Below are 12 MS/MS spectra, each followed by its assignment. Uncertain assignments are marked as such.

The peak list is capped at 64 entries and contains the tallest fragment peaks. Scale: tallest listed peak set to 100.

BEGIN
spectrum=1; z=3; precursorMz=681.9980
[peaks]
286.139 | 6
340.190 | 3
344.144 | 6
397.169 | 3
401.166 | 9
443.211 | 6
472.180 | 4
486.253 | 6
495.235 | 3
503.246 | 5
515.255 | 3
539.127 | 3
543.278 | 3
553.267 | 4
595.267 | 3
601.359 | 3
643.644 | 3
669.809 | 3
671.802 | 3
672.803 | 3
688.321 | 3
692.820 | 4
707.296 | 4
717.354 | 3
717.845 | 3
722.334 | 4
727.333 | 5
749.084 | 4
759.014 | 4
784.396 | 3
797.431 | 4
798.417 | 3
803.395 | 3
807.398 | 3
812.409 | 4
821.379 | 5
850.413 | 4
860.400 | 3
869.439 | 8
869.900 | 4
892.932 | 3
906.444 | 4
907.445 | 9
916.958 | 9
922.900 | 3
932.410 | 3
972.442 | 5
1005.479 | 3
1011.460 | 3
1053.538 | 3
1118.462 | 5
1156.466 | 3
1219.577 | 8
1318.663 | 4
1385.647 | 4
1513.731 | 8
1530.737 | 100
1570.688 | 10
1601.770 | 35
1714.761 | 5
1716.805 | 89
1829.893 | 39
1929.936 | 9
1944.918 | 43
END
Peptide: VDIDAPDVDVHGP[Oxidation]DWHLK
Est. probability: 0.25
Lower-ranked matches: VDIDAPDVDVHGPDW[Oxidation]HLK - 0.15; VDIDAPDVDVHGPDWH[Oxidation]LK - 0.10; none of these - 0.50
The peaks do not settle the modification site.
Interpreted peaks (best match):
1005.479	y8+
503.246	y8++
1219.577	y10+
1318.663	y11+
717.354	y12++
1530.737	y13+
1601.770	y14+
1716.805	y15+
1829.893	y16+
1944.918	y17+
443.211	b4+
850.413	y7-H2O+
1513.731	y13-NH3+
906.444	y16-H2O++
807.398	b8-H2O+
722.334	b14-H2O++
344.144	internal DID
472.180	internal GP[Oxidation]DW

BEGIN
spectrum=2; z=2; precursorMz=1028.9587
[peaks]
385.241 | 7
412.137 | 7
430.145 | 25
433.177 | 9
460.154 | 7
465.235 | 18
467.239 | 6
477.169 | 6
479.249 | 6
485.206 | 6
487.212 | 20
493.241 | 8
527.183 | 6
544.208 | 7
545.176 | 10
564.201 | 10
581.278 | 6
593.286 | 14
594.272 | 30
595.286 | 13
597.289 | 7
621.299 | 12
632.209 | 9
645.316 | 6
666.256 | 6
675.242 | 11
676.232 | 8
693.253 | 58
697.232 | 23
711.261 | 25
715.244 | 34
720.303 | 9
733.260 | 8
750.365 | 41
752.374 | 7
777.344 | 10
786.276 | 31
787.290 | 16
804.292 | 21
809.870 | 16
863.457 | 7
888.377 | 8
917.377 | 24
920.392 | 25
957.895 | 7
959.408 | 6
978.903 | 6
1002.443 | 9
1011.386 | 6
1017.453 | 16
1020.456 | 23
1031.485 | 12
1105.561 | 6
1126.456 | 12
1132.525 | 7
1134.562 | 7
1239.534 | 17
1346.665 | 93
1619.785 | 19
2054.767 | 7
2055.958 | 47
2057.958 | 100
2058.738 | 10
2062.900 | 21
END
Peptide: MEDTSFPSGGNAIGVN[Deamidated]SASSK
Est. probability: 0.85
Lower-ranked matches: none of these - 0.15
Explained intensity: 29%
Cleavages seen: 8 of 20
Source protein: Protein enabled homolog (ENAH, Q8N8S7)
Interpreted peaks:
479.249	y5+
594.272	y6+
750.365	y8+
863.457	y9+
1105.561	y12+
1346.665	y15+
477.169	b4+
564.201	b5+
711.261	b6+
1031.485	y11-NH3+
693.253	b6-H2O+
1020.456	precursor-NH3++

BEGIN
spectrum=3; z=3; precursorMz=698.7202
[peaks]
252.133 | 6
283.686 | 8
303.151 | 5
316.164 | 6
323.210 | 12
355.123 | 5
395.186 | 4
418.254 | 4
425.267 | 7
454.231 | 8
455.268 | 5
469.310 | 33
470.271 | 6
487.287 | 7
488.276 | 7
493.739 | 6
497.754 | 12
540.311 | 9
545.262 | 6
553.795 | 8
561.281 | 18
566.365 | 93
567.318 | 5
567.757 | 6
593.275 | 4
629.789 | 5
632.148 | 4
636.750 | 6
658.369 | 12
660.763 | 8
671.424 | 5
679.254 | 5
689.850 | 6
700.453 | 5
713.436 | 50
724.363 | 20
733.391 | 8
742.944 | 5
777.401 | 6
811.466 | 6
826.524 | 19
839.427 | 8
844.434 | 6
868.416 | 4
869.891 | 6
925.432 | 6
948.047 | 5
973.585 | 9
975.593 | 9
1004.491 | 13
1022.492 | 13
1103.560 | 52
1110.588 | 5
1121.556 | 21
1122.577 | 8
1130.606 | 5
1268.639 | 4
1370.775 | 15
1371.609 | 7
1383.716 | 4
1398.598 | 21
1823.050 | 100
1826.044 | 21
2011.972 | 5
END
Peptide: CPAPELLGGPSVFLFPPKPK
Est. probability: 0.90
Explained intensity: 59%
Cleavages seen: 8 of 19
Interpreted peaks:
469.310	y4+
566.365	y5+
283.686	y5++
713.436	y6+
826.524	y7+
973.585	y8+
1370.775	y13+
1823.050	y17+
724.363	b7+
1022.492	b11+
1121.556	b12+
1268.639	b13+
593.275	b6-H2O+
1004.491	b11-H2O+
1103.560	b12-H2O+
323.210	internal PPK
455.268	internal LFPP

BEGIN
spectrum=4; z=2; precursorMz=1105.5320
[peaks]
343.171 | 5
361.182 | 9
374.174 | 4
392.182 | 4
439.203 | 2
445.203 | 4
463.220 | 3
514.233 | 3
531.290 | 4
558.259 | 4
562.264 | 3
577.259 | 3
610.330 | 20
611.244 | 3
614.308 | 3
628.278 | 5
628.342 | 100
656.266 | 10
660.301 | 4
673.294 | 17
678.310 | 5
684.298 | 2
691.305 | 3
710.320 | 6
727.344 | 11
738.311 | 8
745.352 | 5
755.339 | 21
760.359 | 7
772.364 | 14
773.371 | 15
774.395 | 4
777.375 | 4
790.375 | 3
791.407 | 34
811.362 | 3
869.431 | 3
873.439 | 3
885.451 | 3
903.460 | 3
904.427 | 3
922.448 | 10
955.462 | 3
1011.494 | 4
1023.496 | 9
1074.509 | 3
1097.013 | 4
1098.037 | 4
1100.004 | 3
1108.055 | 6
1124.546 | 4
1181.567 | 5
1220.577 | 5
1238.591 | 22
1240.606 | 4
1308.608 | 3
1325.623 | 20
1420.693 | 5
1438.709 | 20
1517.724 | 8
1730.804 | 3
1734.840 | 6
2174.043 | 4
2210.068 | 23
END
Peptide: unassigned

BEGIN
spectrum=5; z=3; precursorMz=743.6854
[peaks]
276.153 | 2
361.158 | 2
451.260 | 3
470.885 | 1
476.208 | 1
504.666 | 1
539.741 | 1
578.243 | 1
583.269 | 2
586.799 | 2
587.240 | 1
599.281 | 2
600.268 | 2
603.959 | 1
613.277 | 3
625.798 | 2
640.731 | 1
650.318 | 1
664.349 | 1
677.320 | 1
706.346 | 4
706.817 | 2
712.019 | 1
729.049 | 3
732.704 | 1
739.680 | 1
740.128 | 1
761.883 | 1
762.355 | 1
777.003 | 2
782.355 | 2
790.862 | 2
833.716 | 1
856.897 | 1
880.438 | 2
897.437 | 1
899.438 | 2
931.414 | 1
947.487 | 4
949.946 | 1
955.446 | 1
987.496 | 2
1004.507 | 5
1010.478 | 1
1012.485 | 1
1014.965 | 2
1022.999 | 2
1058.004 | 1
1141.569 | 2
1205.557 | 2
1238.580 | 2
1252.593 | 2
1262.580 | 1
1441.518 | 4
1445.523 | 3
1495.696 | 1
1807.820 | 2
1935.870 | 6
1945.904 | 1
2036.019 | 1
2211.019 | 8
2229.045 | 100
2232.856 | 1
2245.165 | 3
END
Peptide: [Delta:H(2)C(2)]-ASFNHFDKDHGGALGPEEFK
Est. probability: 0.35
Lower-ranked matches: none of these - 0.65
Interpreted peaks:
706.346	y6+
947.487	y9+
1004.507	y10+
1141.569	y11+
1022.999	y18++
583.269	b5+
613.277	b10++
762.355	b14++
790.862	b15++
1935.870	b18+
987.496	y10-NH3+
1238.580	y12-H2O+
955.446	b8-H2O+
782.355	b15-NH3++
2229.045	precursor+

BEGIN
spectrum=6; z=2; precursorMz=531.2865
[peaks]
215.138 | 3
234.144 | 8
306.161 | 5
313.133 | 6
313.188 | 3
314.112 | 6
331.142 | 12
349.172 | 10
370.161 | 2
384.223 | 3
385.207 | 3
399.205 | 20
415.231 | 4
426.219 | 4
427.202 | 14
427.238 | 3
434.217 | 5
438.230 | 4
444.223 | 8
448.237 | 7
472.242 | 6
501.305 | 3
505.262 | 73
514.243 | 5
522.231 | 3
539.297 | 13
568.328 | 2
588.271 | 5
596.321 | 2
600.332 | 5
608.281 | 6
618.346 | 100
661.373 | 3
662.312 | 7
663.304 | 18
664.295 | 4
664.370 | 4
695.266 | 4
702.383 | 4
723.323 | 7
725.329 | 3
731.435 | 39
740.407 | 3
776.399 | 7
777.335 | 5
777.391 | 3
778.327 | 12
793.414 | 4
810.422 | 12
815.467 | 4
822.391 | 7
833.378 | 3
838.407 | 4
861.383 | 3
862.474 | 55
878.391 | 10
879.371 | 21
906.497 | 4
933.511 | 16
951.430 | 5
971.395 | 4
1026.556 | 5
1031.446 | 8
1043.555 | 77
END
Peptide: QAMILGVDSK
Est. probability: 0.99
Explained intensity: 55%
Cleavages seen: 8 of 9
Source protein: Apolipoprotein B-100 (APOB, P04114)
Interpreted peaks:
234.144	y2+
349.172	y3+
448.237	y4+
505.262	y5+
618.346	y6+
731.435	y7+
862.474	y8+
933.511	y9+
331.142	b3+
444.223	b4+
600.332	y6-H2O+
313.133	b3-H2O+
314.112	b3-NH3+
426.219	b4-H2O+
427.202	b4-NH3+
539.297	b5-H2O+
596.321	b6-H2O+
810.422	b8-H2O+
385.207	internal LGVD

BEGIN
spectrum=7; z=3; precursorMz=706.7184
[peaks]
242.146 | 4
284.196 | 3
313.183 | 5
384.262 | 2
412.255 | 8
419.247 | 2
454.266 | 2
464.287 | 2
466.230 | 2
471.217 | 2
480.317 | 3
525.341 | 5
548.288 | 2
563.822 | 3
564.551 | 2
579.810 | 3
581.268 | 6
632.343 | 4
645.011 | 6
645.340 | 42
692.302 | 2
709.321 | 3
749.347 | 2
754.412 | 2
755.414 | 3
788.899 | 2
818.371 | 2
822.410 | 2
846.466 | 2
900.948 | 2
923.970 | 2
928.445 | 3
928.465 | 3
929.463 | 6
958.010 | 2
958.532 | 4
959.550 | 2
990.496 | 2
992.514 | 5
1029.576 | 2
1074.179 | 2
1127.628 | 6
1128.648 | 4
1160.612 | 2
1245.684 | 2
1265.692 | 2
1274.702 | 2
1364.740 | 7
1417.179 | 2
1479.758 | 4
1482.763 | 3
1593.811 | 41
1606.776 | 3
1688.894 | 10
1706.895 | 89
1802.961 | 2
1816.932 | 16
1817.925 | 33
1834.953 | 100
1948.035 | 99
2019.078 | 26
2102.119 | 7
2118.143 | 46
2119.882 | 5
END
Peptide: unassigned

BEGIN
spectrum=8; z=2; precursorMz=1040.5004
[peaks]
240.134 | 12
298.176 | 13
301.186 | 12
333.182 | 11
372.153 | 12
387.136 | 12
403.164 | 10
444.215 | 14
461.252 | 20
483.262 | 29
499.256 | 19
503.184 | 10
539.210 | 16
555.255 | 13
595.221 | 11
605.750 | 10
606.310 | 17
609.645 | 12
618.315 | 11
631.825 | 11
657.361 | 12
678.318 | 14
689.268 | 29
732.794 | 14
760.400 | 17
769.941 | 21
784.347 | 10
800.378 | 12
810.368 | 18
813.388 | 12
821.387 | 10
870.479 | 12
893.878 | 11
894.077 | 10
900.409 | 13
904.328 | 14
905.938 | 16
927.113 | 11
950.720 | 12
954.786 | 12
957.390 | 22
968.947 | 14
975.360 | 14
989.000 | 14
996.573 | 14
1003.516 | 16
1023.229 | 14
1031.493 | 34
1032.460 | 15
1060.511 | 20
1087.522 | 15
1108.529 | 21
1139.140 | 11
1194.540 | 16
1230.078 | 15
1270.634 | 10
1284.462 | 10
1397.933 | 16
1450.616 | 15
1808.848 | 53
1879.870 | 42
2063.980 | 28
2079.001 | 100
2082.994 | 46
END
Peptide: LSAPNPDDPLANDVAEQWK
Est. probability: 0.75
Lower-ranked matches: none of these - 0.25
Interpreted peaks:
461.252	y3+
760.400	y6+
1060.511	y9+
1270.634	y11+
1808.848	y16+
1879.870	y17+
483.262	b5+
810.368	b8+
678.318	b7-NH3+
1031.493	precursor-H2O++
539.210	internal PNPDD

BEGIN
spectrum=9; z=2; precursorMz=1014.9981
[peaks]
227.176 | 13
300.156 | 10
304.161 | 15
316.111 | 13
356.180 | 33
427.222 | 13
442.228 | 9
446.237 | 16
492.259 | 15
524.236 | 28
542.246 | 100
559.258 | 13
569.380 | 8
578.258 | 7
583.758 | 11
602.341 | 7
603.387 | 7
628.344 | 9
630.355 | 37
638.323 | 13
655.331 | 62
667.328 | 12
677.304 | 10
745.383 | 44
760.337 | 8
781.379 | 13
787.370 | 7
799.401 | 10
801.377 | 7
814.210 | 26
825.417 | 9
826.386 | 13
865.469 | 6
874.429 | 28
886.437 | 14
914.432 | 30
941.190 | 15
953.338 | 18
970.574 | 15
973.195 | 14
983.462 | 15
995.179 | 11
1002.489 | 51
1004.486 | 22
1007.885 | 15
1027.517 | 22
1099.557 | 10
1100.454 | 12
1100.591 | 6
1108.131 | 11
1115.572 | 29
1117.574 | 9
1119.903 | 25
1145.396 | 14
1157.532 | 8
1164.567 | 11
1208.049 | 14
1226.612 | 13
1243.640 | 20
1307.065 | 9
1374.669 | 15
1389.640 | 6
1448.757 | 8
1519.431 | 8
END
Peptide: [Delta:H(2)C(2)]-SLEADLMQLQEDLAAAER
Est. probability: 0.90
Explained intensity: 53%
Cleavages seen: 12 of 17
Source protein: Myosin-11 (MYH11, P35749)
Interpreted peaks:
304.161	y2+
446.237	y4+
630.355	y6+
745.383	y7+
874.429	y8+
1002.489	y9+
1115.572	y10+
1243.640	y11+
1374.669	y12+
356.180	b3+
427.222	b4+
542.246	b5+
655.331	b6+
914.432	b8+
1027.517	b9+
1226.612	y11-NH3+
524.236	b5-H2O+
886.437	a8+
300.156	internal ADL

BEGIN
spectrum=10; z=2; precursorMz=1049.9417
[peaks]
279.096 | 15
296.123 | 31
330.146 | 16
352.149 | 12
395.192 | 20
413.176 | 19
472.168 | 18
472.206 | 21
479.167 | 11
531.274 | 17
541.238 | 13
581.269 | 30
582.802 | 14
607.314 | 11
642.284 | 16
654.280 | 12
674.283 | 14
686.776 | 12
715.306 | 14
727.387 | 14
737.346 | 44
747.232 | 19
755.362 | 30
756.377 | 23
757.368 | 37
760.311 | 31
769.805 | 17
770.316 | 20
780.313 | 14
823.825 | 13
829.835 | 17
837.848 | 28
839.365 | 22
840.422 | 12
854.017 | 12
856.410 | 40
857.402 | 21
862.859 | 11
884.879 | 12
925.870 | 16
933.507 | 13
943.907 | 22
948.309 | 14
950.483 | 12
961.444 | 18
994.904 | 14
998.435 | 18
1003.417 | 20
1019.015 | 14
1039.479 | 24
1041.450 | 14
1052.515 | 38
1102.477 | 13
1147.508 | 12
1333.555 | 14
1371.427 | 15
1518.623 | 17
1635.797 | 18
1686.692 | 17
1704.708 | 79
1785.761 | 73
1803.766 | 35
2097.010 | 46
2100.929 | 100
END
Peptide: SHSTQTLTC[Carbamidomethyl]NSDGEWVYN
Est. probability: 0.90
Explained intensity: 36%
Cleavages seen: 8 of 17
Source protein: C4b-binding protein alpha chain (C4BPA, P04003)
Interpreted peaks:
296.123	y2+
395.192	y3+
581.269	y4+
1686.692	y14+
413.176	b4+
541.238	b5+
642.284	b6+
755.362	b7+
856.410	b8+
1518.623	b14+
1704.708	b15+
1803.766	b16+
279.096	y2-NH3+
737.346	b7-H2O+
998.435	b9-H2O+
686.776	b13-NH3++
1785.761	b16-H2O+

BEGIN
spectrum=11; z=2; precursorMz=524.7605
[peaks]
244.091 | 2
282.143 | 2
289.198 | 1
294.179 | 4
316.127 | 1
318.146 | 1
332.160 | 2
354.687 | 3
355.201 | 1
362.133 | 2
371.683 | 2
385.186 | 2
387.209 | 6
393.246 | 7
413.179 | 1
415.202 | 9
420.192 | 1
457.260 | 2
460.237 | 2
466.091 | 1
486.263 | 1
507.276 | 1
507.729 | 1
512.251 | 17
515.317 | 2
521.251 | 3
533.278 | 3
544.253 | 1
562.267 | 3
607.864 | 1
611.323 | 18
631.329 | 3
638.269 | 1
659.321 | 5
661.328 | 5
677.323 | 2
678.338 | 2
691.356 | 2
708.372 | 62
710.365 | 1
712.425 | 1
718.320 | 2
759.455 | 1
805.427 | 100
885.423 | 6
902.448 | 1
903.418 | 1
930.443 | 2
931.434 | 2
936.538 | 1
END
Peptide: ENPPSMVFK
Est. probability: 0.99
Explained intensity: 78%
Cleavages seen: 6 of 8
Source protein: Transgelin (TAGLN, Q01995)
Interpreted peaks:
294.179	y2+
393.246	y3+
611.323	y5+
708.372	y6+
354.687	y6++
805.427	y7+
460.237	y8++
244.091	b2+
691.356	y6-NH3+
902.448	y8-NH3+
420.192	b4-H2O+
638.269	b6-H2O+
282.143	internal PPS
318.146	internal SMV
415.202	internal PSMV
512.251	internal PPSMV
562.267	internal PSMVF
659.321	internal PPSMVF

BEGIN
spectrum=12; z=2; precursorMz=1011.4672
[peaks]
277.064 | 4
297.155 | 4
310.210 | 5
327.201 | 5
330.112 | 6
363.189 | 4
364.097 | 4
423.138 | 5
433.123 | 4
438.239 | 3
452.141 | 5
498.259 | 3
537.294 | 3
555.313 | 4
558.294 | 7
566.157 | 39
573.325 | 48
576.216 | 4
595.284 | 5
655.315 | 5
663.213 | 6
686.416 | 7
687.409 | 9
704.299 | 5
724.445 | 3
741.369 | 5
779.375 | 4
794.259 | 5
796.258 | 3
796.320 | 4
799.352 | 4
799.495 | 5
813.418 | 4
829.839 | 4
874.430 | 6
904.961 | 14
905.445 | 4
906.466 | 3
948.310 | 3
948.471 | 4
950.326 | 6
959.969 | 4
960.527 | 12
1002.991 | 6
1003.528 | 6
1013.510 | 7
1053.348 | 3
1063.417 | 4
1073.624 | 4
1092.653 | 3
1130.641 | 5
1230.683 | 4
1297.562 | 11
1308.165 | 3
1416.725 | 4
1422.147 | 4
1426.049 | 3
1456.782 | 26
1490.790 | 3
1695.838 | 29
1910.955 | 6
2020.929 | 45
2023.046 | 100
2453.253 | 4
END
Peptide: C[Cysteinyl]VEDPETGLC[Carbamidomethyl]LLPLTDK
Est. probability: 0.80
Lower-ranked matches: none of these - 0.20
Interpreted peaks:
363.189	y3+
573.325	y5+
686.416	y6+
799.495	y7+
1230.683	y11+
1456.782	y13+
566.157	b4+
663.213	b5+
950.326	b8+
1063.417	b9+
555.313	y5-H2O+
433.123	b3-H2O+
423.138	a3+
498.259	internal PETGL

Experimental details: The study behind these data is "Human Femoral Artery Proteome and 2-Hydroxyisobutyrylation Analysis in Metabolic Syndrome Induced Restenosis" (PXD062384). Taxonomy: Homo sapiens. The study examines how metabolic syndrome relates to restenosis after stenting in peripheral arterial disease, profiling the proteome and lysine 2-hydroxyisobutyrylation (Khib) in human femoral artery tissue. Whole-proteome and Khib-modified peptide analyses were performed on restenotic vessels from patients with and without metabolic syndrome. Proteins were cut into peptides with trypsin. The mass spectrometer used for acquisition was timsTOF Pro. Charge deconvolution was applied to those fragments whose charge was readable.